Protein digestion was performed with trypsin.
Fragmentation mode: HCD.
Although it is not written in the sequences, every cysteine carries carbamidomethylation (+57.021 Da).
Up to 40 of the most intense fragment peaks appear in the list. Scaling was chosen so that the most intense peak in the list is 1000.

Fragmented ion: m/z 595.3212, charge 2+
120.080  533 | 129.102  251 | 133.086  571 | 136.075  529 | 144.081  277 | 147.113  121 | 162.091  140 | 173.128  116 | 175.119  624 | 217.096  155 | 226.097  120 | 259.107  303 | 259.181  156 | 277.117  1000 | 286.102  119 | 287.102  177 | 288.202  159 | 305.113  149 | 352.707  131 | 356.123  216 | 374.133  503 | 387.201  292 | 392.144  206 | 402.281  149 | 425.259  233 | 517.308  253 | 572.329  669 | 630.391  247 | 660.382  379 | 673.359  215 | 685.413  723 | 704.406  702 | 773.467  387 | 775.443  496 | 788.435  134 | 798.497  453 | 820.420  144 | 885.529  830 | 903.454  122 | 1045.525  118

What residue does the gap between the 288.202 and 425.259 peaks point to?
Peak-to-peak difference 137.057; matches histidine (H), residue mass 137.059.

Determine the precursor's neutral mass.
(m/z − 1.00728) × 2 = 1188.628 Da.

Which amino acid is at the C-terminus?
R, that is, arginine.

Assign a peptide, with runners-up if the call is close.
[+42.0106]-DFSLLFHIR
How sure: very high

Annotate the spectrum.
175.12 -> y1 | 288.20 -> y2 | 425.26 -> y3 | 572.33 -> y4 | 685.41 -> y5 | 798.50 -> y6 | 885.53 -> y7 | 305.11 -> b2 | 392.14 -> b3 | 287.10 -> b2-H2O | 374.13 -> b3-H2O | 277.12 -> a2 | 120.08 -> imm F

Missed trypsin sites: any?
None were missed.

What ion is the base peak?
The ion observed at m/z 277.117 is a2. It represents the first 2 residues (DF), charge 1+, minus CO.

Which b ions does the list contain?
b2 and b3.

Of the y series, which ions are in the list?
y1, y2, y3, y4, y5, y6 and y7.